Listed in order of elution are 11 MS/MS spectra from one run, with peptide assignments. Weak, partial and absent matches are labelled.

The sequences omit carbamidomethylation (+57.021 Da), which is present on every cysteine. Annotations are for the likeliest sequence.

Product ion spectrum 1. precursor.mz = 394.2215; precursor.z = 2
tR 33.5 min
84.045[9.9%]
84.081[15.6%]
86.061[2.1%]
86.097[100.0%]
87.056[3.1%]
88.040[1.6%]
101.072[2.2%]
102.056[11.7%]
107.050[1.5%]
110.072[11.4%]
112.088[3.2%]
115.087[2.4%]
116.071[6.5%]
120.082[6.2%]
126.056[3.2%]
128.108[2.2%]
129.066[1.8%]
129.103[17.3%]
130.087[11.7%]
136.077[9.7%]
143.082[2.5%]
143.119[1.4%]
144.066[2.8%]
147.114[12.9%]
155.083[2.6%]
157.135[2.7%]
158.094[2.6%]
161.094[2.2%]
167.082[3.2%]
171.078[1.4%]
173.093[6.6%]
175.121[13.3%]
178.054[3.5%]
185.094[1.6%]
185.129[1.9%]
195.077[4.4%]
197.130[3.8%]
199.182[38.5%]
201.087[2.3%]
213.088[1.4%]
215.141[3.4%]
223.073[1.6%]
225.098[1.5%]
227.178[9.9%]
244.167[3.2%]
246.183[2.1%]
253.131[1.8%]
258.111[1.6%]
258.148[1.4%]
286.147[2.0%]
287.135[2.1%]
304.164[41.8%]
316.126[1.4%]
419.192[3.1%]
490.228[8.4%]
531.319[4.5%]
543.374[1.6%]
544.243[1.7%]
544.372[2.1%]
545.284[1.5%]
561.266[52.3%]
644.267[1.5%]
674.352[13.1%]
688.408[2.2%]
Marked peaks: {"imm(L/I)": 86.097, "y5": 561.266, "y2": 304.164, "a2": 199.182, "y1": 175.121, "y6": 674.352, "imm(E)": 102.056, "b2": 227.178, "imm(E-18)": 84.045, "y4": 490.228, "imm(R-17)": 112.088, "y3": 419.192, "int LA-28": 157.135, "y1-17": 158.094, "int AA": 143.082, "int AA-28": 115.087, "y2-17": 287.135, "int LA": 185.129, "y5-17": 544.243, "int AAD": 258.111, "imm(D)": 88.040}
Leading candidate: LLAADER - 0.99

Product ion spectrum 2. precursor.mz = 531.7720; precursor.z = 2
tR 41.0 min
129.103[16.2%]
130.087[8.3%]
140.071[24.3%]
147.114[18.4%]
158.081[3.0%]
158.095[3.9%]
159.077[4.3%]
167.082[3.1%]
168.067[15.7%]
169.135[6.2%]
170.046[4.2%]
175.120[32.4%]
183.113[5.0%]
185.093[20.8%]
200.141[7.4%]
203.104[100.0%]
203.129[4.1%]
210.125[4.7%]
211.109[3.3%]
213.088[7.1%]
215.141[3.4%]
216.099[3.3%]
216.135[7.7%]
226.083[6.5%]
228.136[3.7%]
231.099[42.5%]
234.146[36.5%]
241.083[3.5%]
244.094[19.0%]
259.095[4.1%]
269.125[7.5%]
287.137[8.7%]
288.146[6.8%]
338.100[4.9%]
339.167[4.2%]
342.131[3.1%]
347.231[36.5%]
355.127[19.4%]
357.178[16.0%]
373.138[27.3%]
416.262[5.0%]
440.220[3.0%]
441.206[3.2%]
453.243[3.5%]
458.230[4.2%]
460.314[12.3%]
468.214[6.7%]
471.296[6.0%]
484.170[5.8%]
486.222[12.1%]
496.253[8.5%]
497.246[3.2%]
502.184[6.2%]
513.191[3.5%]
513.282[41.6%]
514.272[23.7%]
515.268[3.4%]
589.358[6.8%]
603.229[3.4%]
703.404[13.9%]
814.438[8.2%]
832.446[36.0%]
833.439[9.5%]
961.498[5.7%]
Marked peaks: {"a2": 203.104, "b2": 231.099, "y2": 234.146, "y3": 347.231, "y7": 832.446, "int EEN": 373.138, "int EEN-18": 355.127, "int EN": 244.094, "y1": 147.114, "y1-18": 129.103, "int NEI": 357.178, "y6": 703.404, "y4": 460.314, "int ENEI": 486.222, "y1-17": 130.087, "y7-18": 814.438, "y2-18": 216.135, "b2-18": 213.088, "y5": 589.358, "int EN-18": 226.083, "int EENE": 502.184, "y8": 961.498, "int NEI-18": 339.167, "int EE": 259.095, "int EE-18": 241.083, "b5": 603.229, "int EN-28": 216.099, "b3-18": 342.131}
Leading candidate: TEENEILSK - 0.99

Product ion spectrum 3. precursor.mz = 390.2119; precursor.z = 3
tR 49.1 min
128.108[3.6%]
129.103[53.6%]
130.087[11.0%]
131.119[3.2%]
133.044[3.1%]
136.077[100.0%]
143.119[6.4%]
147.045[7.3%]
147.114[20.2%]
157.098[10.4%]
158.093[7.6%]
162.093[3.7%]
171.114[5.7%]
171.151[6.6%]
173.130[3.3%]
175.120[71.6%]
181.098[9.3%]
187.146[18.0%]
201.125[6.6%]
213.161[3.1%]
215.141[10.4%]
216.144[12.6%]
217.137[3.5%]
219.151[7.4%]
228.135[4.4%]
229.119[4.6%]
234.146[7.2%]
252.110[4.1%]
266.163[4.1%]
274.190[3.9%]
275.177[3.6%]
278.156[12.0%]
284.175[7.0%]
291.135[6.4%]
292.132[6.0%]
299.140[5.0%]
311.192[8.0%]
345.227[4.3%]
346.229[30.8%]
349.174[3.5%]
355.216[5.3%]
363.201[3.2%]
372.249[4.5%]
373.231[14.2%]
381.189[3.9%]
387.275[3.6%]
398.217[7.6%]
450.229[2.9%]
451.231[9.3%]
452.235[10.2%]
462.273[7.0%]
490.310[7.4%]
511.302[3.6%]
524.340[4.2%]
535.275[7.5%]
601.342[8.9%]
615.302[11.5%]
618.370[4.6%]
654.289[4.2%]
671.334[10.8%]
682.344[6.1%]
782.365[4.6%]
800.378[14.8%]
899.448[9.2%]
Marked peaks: {"y1-18": 129.103, "y1": 147.114, "y6": 800.378, "y1-17": 130.087, "y5": 671.334, "y7": 899.448, "y3": 398.217, "y2": 284.175, "a2": 143.119, "b2": 171.114, "y6-18": 782.365, "y2-18": 266.163, "y3-17": 381.189, "y4": 511.302, "imm(C(cam))": 133.044, "y7^2": 450.229}
Leading candidate: LGVVECINHK - 0.99

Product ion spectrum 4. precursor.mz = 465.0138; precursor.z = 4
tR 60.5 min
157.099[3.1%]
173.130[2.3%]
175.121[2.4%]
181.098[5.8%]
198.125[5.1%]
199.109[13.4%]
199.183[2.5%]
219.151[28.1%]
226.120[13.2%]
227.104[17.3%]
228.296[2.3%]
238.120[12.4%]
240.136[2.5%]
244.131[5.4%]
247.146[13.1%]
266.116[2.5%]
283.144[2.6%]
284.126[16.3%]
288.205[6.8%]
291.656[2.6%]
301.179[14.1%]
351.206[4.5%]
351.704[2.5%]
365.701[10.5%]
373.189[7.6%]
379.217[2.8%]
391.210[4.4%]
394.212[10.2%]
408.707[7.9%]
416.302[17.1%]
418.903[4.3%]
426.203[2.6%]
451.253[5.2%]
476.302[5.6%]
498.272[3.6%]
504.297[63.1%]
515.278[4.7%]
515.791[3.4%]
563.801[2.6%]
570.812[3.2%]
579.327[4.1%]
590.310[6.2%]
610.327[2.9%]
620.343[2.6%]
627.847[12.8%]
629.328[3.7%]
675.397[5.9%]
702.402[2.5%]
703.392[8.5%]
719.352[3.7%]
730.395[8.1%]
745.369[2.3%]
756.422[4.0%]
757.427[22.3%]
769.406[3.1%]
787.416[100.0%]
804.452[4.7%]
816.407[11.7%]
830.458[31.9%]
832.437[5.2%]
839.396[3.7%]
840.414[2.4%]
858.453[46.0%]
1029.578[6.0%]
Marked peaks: {"a2": 219.151, "y6": 757.427, "y3": 416.302, "b2": 247.146, "y11^2": 627.847, "y9": 1029.578, "y11^3": 418.903, "y10^2": 579.327, "y14^2": 756.422, "y10-17^2": 570.812, "b15-17^2": 769.406, "y6^2": 379.217}
Leading candidate: VFVGSLPQGSKPEDLRK - 0.90

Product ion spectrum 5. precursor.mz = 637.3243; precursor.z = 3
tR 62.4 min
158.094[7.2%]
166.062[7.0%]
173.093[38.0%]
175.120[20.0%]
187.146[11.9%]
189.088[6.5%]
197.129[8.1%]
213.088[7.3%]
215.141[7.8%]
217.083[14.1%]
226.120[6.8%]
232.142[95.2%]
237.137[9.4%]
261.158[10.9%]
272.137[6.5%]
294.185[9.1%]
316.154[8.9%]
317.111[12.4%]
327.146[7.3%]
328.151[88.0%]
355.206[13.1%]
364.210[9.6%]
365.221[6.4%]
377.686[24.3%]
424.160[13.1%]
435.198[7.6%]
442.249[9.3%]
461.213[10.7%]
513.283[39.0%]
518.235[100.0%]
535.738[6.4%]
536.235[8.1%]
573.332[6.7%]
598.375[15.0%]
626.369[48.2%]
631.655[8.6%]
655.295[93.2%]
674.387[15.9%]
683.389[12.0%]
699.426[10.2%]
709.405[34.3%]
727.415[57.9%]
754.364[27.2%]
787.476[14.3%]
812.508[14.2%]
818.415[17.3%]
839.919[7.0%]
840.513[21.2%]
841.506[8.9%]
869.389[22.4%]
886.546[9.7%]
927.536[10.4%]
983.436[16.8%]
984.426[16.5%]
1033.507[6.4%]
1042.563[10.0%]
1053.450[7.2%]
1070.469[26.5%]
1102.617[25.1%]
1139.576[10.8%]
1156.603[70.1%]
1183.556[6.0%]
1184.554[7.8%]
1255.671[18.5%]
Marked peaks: {"y5": 518.235, "y2": 232.142, "y6": 655.295, "y6^2": 328.151, "b11": 1156.603, "b7": 727.415, "b6": 626.369, "b5": 513.283, "b7-18": 709.405, "y7": 754.364, "y10": 1070.469, "y7^2": 377.686, "y8": 869.389, "y1": 175.120, "b12": 1255.671, "y9": 983.436, "a6": 598.375, "b7-18^2": 355.206, "int HGND": 424.160, "int SND": 317.111, "int LT-28": 187.146, "b11-17": 1139.576, "y4": 461.213, "b9": 927.536, "b7^2": 364.210, "int VH": 237.137, "b4": 442.249, "precursor-17^3": 631.655, "int LT-18": 197.129, "y10^2 isotope": 536.235, "int LT": 215.141, "y11 isotope": 1184.554, "y8^2": 435.198, "y10-17": 1053.450, "y1-17": 158.094, "b16^2": 839.919, "b2": 272.137, "y10^2": 535.738, "y11": 1183.556}
Leading candidate: RDGLALTLSNDVHGNDGR - 0.99

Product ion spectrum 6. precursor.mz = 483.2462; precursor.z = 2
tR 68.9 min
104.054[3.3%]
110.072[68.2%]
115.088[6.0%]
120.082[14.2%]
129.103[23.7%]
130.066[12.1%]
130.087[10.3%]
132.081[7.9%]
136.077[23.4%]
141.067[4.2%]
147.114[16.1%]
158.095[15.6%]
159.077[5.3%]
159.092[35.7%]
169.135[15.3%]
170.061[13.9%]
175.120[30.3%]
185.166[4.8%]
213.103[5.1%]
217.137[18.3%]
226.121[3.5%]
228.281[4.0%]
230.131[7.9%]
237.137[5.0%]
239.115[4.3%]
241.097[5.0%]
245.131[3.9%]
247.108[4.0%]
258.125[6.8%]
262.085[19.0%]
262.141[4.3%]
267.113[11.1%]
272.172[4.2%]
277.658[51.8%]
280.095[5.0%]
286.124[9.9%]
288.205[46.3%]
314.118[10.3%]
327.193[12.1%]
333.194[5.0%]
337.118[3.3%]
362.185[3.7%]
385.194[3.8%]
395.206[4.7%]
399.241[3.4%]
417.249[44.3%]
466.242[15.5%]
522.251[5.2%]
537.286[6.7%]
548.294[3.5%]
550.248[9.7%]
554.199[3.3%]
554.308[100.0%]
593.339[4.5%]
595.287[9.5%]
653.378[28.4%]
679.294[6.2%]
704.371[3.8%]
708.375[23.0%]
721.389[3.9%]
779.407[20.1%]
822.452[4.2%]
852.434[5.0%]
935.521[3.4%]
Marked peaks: {"imm(W)": 159.092, "y1": 175.120, "imm(Y)": 136.077, "y6": 708.375, "y7": 779.407, "y1-17": 158.095, "y4": 466.242, "y5": 595.287, "a2": 230.131, "b2": 258.125, "y3": 395.206}
Leading candidate: WALEAGYR - 0.50 or WAIEAGYR - 0.50
The sequence fits with Ile and with Leu.

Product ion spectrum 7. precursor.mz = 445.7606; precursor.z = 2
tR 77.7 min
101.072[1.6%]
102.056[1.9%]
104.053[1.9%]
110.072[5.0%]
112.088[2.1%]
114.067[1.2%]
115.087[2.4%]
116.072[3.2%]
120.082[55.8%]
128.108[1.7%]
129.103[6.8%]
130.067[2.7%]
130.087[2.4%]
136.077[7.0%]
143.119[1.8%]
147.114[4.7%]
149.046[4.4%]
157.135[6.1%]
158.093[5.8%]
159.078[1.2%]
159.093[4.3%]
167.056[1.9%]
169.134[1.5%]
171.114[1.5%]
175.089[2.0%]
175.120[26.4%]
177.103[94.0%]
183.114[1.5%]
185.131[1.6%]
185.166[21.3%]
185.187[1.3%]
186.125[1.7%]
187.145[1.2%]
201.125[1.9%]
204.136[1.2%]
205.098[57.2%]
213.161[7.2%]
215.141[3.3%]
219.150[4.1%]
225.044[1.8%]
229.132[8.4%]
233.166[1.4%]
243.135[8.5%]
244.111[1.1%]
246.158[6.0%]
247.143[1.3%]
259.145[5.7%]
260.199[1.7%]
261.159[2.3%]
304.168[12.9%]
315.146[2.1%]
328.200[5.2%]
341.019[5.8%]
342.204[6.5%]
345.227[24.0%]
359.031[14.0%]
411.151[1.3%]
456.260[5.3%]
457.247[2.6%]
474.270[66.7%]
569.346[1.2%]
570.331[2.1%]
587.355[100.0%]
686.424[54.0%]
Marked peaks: {"y5": 587.355, "a2": 177.103, "y4": 474.270, "b2": 205.098, "imm(F)": 120.082, "y6": 686.424, "y1": 175.120, "y3": 345.227, "int VI-28": 185.166, "b3": 304.168, "int IE": 243.135, "y2-17": 229.132, "int VI": 213.161, "int VIE": 342.204, "y2": 246.158, "y1-17": 158.093, "y4-18": 456.260, "y3-17": 328.200, "int IE-28": 215.141, "y4-17": 457.247, "imm(R-17)": 112.088, "y5-17": 570.331, "imm(E)": 102.056, "int VA-28": 143.119, "int VA": 171.114, "y5-18": 569.346}
Leading candidate: GFVIEVAR - 0.99

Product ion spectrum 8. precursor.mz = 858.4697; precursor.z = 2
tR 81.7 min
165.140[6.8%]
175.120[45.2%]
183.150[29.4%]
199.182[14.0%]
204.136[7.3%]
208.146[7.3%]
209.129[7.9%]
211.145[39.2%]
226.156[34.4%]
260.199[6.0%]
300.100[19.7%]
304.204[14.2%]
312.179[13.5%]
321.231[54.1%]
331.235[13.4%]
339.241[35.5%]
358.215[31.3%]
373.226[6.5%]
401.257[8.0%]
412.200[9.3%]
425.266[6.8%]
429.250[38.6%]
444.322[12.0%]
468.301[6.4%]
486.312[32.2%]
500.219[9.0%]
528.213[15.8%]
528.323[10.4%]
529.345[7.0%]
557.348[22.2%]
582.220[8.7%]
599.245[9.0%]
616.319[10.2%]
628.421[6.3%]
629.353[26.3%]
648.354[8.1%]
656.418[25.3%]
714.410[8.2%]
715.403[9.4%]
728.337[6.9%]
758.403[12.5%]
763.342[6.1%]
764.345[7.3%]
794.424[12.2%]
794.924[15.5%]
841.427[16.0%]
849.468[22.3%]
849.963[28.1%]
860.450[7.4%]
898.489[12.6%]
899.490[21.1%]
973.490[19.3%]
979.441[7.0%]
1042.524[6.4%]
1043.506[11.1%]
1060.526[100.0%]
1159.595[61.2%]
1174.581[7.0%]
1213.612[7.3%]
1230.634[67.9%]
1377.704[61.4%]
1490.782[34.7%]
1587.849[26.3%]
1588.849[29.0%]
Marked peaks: {"y9": 1060.526, "y11": 1230.634, "y12": 1377.704, "y10": 1159.595, "b3-18": 321.231, "y1": 175.120, "int PL": 211.145, "b8^2": 429.250, "b3": 339.241, "y13": 1490.782, "b2": 226.156, "b4": 486.312, "int PLF": 358.215, "int PL-28": 183.150, "y14 isotope": 1588.849, "precursor-17^2": 849.963, "y5": 629.353, "y14": 1587.849, "b6": 656.418, "precursor-18^2": 849.468, "b5": 557.348, "y8": 973.490, "y14^2 isotope": 794.924, "y2": 312.179, "y6": 758.403, "y14^2": 794.424, "y9-17": 1043.506, "int PLFAV": 528.323, "b2-17": 209.129, "b2-18": 208.146, "y11-17": 1213.612, "y3": 425.266, "y9-18": 1042.524, "b4-18": 468.301, "a6": 628.421}
Leading candidate: KPLFAVSNTEGFLHR - 0.99

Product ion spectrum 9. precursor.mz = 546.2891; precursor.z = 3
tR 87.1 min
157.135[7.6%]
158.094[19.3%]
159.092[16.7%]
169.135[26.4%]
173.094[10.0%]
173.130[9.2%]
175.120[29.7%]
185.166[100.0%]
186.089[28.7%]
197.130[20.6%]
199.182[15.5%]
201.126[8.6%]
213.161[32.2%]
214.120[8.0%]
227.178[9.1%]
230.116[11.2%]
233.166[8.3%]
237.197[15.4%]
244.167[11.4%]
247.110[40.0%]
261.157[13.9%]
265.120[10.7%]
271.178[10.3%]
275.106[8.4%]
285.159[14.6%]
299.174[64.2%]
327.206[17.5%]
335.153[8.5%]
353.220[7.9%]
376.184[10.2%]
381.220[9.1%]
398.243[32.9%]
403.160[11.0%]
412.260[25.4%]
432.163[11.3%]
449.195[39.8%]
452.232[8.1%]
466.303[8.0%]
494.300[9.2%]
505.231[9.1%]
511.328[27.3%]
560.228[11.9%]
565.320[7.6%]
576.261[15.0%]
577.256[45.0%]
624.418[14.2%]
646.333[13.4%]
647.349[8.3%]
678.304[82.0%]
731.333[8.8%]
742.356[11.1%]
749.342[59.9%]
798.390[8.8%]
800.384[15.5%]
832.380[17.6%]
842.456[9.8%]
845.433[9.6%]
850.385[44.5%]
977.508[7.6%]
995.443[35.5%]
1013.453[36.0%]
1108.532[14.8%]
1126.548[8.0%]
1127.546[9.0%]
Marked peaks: {"a2": 185.166, "y5": 678.304, "int NAL": 299.174, "y6": 749.342, "y4": 577.256, "y7": 850.385, "int YT-18": 247.110, "y3": 449.195, "y8": 1013.453, "y8-18": 995.443, "b4": 398.243, "b2": 213.161, "y1": 175.120, "int NA": 186.089, "b5": 511.328, "int NALI": 412.260, "y1-17": 158.094, "y7-18": 832.380, "b3": 327.206, "int LI-28": 199.182, "y9-18": 1108.532, "int VNA": 285.159, "b6": 624.418, "y4-17": 560.228, "int TQ": 230.116, "int YT": 265.120, "int TA": 173.094, "b5-17": 494.300, "int LI": 227.178, "b4-17": 381.220, "y9 isotope": 1127.546, "y6-18": 731.333, "y2": 335.153, "y9": 1126.548, "int VN": 214.120}
Leading candidate: LVNALIYTATQNCR - 0.99

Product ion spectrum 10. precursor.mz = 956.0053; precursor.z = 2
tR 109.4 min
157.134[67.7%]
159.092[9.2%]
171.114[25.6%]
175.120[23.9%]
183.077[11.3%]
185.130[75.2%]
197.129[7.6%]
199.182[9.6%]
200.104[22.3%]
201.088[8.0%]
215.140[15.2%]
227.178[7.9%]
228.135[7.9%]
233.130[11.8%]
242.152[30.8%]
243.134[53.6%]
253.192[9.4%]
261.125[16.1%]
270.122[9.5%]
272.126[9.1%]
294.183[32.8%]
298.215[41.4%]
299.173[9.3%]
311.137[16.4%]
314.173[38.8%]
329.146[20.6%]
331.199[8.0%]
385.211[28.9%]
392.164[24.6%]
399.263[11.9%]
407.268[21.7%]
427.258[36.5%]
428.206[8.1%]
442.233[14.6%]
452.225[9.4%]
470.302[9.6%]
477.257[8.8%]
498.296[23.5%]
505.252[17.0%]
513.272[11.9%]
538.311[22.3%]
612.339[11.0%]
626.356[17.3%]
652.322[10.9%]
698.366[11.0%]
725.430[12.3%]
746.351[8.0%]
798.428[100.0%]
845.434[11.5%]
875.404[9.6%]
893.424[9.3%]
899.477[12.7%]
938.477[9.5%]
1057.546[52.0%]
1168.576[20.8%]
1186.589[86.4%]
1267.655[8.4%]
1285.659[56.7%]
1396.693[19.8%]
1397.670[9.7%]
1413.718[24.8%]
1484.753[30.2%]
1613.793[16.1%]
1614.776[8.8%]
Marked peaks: {"y6": 798.428, "y10": 1186.589, "b2": 185.130, "a2": 157.134, "y11": 1285.659, "int IE": 243.134, "y9": 1057.546, "b3": 298.215, "int IEA": 314.173, "b4": 427.258, "y2": 294.183, "y13": 1484.753, "y12": 1413.718, "int PYM": 392.164, "b5": 498.296, "int AQ": 200.104, "y4": 538.311, "y3": 407.268, "y10-18": 1168.576, "int EAQ": 329.146, "y12-17": 1396.693, "b6": 626.356, "int PYML": 505.252, "int EAQ-18": 311.137, "int PY": 261.125, "y14": 1613.793, "int IE-28": 215.140, "int IEAQ": 442.233, "y7": 899.477, "b7": 725.430, "a4": 399.263, "int PY-28": 233.130, "int EA-18": 183.077, "int PYMLF": 652.322, "a5": 470.302, "int II-28": 199.182, "int AQV": 299.173, "y11-18": 1267.655, "int EA": 201.088, "int QV": 228.135, "int II": 227.178}
Leading candidate: AIIEAQVETGTPYMLFK - 0.99

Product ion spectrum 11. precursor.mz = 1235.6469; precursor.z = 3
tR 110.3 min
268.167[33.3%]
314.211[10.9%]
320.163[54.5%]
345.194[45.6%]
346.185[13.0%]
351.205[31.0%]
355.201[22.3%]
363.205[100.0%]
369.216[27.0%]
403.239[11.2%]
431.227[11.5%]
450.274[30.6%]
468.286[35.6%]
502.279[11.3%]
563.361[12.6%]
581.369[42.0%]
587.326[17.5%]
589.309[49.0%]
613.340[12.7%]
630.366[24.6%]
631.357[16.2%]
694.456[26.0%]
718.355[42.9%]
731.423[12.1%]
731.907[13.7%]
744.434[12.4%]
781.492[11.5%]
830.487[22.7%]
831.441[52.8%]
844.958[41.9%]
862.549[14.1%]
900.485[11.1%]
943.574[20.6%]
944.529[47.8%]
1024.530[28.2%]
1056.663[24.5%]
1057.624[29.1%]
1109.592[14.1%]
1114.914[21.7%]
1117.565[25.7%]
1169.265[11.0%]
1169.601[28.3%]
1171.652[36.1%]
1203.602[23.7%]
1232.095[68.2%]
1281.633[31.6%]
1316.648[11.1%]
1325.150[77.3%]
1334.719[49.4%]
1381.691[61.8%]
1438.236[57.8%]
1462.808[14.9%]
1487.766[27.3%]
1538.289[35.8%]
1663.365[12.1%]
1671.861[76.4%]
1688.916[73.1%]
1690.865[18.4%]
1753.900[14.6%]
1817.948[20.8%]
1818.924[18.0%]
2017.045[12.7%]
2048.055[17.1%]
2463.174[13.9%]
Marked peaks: {"b3": 363.205, "y24^2": 1325.150, "y31^2": 1671.861, "y14": 1688.916, "y22^2": 1232.095, "y25^2": 1381.691, "y26^2": 1438.236, "y7": 831.441, "y11": 1334.719, "y5": 589.309, "y8": 944.529, "b3-18": 345.194, "y6": 718.355, "int PGLTVL": 581.369, "y14^2": 844.958, "y10": 1171.652, "y28^2": 1538.289, "int PGLTV": 468.286, "int PGL": 268.167, "y23^2": 1281.633, "y9": 1057.624, "y17^2": 1024.530, "y27^2": 1487.766, "int PGLT": 369.216, "y19^2": 1117.565, "b6": 630.366, "b10": 1056.663, "y21^2": 1203.602, "b8": 830.487, "int PEK": 355.201, "y31^3": 1114.914, "y15": 1817.948, "b9": 943.574, "y17": 2048.055, "y12": 1462.808, "y22": 2463.174, "y12^2": 731.907, "b3-17": 346.185, "b6-17": 613.340, "b20": 2017.045, "y31-17^2": 1663.365, "b7": 731.423, "y4": 502.279, "y15-18^2": 900.485, "y24-17^2": 1316.648, "int LTV": 314.211}
Leading candidate: AKYPGLTVLLSVGGDADTEEPEKYNLLLESQQAR - 0.99

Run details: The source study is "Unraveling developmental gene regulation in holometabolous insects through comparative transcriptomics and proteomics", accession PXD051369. In terms of species, the sample is from Bombyx mori. Conditions of this sample: material: whole animal; time: egg, freshly laid (white); stage: egg. The proteins were cleaved with trypsin. Peptides were fragmented with HCD and the spectra were recorded on Orbitrap Exploris 480.